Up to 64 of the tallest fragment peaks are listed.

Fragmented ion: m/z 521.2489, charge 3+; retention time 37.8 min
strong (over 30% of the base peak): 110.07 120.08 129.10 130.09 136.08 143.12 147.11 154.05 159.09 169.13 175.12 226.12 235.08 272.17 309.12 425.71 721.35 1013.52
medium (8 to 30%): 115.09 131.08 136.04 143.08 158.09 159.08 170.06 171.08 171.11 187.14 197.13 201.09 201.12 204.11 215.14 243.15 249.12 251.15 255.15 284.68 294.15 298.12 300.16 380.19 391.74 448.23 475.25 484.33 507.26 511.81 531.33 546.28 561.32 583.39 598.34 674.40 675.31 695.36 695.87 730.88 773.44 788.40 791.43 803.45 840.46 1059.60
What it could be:
  SM[Oxidation]WQPQIEHFSR [99%]
Molecular formula: C69H100N20O20S; Theoretical neutral mass: 1560.7143 Da; Error: +6.7 ppm; Bonds covered: 6 of 11; Measured neutral mass: 1560.725 Da
Peak annotations: 110.07 [imm. H], 120.08 [imm. F], 158.09 [y1-NH3], 159.09 [imm. W], 171.08 [b2-CH4SO], 175.12 [y1], 235.08 [b2], 380.19 [internal-IEH], 507.26 [y8++], 546.28 [y4], 675.31 [y5], 788.40 [y6], 1013.52 [y8]

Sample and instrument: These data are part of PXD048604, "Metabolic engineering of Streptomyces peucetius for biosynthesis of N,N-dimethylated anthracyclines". Source species: Streptomyces peucetius subsp. caesius. The digestion used trypsin. MS2 spectra: HCD, acquired on Q Exactive HF.